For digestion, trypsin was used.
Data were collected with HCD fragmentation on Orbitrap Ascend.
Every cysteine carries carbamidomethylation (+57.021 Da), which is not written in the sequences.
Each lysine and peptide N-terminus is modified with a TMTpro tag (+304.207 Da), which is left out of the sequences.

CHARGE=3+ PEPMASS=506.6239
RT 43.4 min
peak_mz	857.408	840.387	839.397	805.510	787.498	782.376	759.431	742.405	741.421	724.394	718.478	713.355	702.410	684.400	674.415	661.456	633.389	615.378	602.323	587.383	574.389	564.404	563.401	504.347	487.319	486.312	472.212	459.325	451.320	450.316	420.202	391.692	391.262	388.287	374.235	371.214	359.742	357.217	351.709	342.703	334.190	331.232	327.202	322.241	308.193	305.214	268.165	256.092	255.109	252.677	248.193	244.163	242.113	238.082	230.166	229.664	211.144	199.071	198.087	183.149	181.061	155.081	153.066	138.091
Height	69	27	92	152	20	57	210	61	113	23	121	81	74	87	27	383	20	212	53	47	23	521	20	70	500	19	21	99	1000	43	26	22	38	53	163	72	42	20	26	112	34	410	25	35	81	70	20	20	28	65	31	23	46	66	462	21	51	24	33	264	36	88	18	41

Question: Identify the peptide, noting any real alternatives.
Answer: S[Phospho]IQSGPLK, probability 0.99

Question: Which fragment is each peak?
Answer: 155.081 -> internal GP; 183.149 -> internal PL-CO; 211.144 -> internal PL; 242.113 -> internal SGP; 268.165 -> internal GPL; 305.214 -> tag ion; 331.232 -> y3²⁺; 359.742 -> y4²⁺; 451.320 -> y1; 472.212 -> b1; 487.319 -> b2-H3PO4; 564.404 -> y2; 615.378 -> b3-H3PO4; 661.456 -> y3; 702.410 -> b4-H3PO4; 713.355 -> b3; 718.478 -> y4; 759.431 -> b5-H3PO4; 782.376 -> b4-H2O; 787.498 -> y5-H2O; 805.510 -> y5; 839.397 -> b5-H2O; 840.387 -> b5-NH3; 857.408 -> b5

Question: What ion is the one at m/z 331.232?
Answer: Assignment for m/z 331.232: y3²⁺, i.e. the last 3 residues (PLK), charge 2+.

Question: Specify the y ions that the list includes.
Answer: y1, y2, y3, y4 and y5.

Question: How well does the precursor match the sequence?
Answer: The calculated m/z comes out at 506.6243, for an error of -0.8 ppm.